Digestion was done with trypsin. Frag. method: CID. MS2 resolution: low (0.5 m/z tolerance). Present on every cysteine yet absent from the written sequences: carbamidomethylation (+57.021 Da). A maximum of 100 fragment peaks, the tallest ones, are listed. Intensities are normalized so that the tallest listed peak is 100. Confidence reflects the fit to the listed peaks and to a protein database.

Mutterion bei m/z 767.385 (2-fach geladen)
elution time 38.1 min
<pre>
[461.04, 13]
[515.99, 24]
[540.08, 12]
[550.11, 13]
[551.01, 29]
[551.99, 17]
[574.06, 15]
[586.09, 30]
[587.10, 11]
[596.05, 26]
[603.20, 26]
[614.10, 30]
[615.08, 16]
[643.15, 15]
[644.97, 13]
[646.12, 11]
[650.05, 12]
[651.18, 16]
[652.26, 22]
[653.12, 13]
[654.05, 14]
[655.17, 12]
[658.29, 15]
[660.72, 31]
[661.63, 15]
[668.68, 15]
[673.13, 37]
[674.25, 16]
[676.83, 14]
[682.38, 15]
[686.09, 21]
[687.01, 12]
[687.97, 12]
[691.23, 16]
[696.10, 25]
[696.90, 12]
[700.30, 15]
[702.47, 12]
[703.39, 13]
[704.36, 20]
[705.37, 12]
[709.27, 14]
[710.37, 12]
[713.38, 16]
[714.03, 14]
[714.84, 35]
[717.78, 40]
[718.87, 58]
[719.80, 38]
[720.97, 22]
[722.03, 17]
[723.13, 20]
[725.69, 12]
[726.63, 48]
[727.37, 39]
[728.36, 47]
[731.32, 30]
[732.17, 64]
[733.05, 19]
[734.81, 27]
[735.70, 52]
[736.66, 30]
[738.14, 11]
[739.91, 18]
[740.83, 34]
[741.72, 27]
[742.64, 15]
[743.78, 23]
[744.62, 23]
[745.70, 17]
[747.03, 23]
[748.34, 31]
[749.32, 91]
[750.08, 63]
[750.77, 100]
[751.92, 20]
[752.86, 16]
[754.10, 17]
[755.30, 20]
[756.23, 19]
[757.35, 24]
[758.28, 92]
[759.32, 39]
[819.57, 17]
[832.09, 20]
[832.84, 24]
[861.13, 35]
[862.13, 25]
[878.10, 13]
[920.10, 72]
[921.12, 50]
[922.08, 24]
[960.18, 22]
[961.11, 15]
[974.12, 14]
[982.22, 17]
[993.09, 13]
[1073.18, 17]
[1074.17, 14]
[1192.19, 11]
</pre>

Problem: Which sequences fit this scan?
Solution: AM[+15.9949]EILVEESNVQR
Posterior probability: 99%

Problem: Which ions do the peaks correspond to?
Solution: 461.04 [b4], 515.99 [y4], 574.06 [b5], 603.20 [y5], 673.13 [b6], 674.25 [b6 M+1], 732.17 [y6], 733.05 [y6 M+1], 758.28 [parent-H2O++], 861.13 [y7], 960.18 [y8], 961.11 [y8 M+1]